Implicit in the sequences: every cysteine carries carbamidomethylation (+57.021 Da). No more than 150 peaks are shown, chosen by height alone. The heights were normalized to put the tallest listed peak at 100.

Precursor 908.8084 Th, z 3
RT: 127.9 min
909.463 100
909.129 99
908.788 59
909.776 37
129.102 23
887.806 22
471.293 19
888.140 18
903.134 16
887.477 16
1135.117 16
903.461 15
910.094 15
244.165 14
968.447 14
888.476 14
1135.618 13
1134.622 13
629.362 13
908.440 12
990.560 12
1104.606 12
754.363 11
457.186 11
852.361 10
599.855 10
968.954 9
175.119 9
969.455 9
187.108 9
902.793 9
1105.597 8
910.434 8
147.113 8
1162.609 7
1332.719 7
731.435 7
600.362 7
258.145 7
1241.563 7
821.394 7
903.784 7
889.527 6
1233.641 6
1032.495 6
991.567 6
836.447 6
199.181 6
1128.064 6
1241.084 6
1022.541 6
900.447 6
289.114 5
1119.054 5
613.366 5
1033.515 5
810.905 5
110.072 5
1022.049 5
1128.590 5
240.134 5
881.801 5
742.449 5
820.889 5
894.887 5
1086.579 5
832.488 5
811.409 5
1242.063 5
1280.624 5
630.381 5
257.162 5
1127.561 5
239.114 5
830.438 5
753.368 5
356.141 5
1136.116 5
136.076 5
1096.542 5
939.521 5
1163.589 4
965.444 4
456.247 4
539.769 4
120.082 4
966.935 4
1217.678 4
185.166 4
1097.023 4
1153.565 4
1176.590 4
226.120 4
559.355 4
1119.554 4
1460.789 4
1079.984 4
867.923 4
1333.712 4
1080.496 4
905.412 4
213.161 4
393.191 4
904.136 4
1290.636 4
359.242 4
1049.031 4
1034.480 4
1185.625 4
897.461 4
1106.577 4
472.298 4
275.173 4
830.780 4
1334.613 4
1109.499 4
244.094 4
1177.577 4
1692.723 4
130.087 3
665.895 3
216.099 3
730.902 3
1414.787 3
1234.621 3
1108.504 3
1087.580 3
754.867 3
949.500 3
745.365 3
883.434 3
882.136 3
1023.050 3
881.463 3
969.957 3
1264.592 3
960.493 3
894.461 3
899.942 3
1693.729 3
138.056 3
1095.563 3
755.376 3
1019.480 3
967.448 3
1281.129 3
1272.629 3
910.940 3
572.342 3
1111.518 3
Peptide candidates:
1) AM[Oxidation]HTPKPAVGEEKDINTFLGTPVQK (prob. 99%)
Monoisotopic mass: 2723.3953 Da | Mass error: +3.0 ppm | Bond coverage: 16 of 24 | Protein: Proliferation marker protein Ki-67 (MKI67, P46013) | Species: Homo sapiens | Residues the ladder does not order: A1-H3, P5-K6, P7-V9, G10-E12, P22-V23
Matched peaks: H immonium at 110.072, F immonium at 120.082, y1-H2O at 129.102, y1-NH3 at 130.087, y1 at 147.113, y2-H2O at 257.162, y2-NH3 at 258.145, y2 at 275.173, b3 at 356.141, b4-CH4SO at 393.191, b4 at 457.186, y4 at 471.293, y4 isotope at 472.298, y5 at 572.342, y6 at 629.362, y13^2+ at 730.902, y7 at 742.449, b14-H2O^2+ at 745.365, b14^2+ at 754.363, b14^2+ isotope at 754.867, b15^2+ at 810.905, b15^2+ isotope at 811.409, b16^2+ at 867.923, parent-CH4SO^3+ at 887.477, parent-CH4SO^3+ isotope at 887.806, parent-CH4SO^3+ 2nd isotope at 888.140, parent-CH4SO^3+ 3rd isotope at 888.476, y8 at 889.527, parent-H2O^3+ at 902.793, parent-NH3^3+ at 903.134, parent-NH3^3+ isotope at 903.461, b9 at 949.500, y9 at 990.560, y9 isotope at 991.567, y19^2+ at 1022.049, y10-H2O at 1086.579, y10-H2O isotope at 1087.580, y10 at 1104.606, b21-NH3^2+ at 1119.054, b21-NH3^2+ isotope at 1119.554, b21^2+ at 1127.561, b21^2+ isotope at 1128.064, y21^2+ at 1134.622, y21^2+ isotope at 1135.117, y21^2+ 2nd isotope at 1135.618, y21^2+ 3rd isotope at 1136.116, y11 at 1217.678, b12 at 1264.592, b24-H2O^2+ at 1280.624, b24-H2O^2+ isotope at 1281.129, y12 at 1332.719, y12 isotope at 1333.712, y13 at 1460.789

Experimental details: Sample organism: Homo sapiens. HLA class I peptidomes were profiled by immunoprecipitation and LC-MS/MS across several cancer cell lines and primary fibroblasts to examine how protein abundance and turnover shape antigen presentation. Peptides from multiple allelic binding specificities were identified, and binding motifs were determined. Sample conditions: strain: HCC1937; material: cells; extract: HLA class I bound peptides (immunoprecipitation); method: Q Exactive. Fragmentation = HCD.